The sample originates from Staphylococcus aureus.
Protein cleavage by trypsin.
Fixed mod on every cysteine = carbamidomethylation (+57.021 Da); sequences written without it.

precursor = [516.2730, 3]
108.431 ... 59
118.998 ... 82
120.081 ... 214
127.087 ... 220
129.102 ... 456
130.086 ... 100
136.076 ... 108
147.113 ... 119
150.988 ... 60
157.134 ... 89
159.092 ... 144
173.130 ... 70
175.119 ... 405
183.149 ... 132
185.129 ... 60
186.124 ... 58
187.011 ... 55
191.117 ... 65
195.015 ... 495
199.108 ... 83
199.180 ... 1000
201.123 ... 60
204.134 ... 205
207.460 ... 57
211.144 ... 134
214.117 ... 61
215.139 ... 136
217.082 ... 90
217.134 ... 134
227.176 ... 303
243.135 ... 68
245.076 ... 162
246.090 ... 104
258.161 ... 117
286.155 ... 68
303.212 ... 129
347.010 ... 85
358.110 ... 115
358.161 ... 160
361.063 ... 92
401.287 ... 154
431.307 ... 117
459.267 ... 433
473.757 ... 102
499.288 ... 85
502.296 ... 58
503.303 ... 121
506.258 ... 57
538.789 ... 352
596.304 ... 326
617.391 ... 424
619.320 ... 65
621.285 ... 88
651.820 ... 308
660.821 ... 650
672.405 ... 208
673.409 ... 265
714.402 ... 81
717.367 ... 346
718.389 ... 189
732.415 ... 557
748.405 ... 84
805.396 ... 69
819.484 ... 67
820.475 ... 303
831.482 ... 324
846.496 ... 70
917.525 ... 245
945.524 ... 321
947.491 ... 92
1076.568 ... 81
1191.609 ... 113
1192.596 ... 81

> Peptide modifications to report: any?
No, nothing to report.

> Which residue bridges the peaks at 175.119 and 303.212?
Gap: 128.093 | Match: lysine (K) | Residue mass: 128.095

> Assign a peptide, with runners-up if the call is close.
{"ILEDMNVDWKKR": "confident"}

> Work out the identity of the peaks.
a2+	199.180
y10++	660.821
y5+	732.415
y4+	617.391
y1+	175.119
y8++	538.789
y11++	717.367
y9++	596.304
y6+	831.482
y7+	945.524
y10-H2O++	651.820
b2+	227.176
int. ED	245.076
int. LED	358.161
W immonium	159.092
int. LE-CO	215.139
y2+	303.212
y3+	431.307
y9+	1191.609
int. MN	246.090
int. ED-CO	217.082
y5-H2O+	714.402
y8+	1076.568
int. LE	243.135
int. NV	214.117
int. NV-CO	186.124

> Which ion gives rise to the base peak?
The m/z 199.180 peak is a2+, meaning the first 2 residues (IL), charge 1+, minus CO.

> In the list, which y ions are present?
y1, y2, y3, y4, y5, y6, y7, y8, y9, y10 and y11.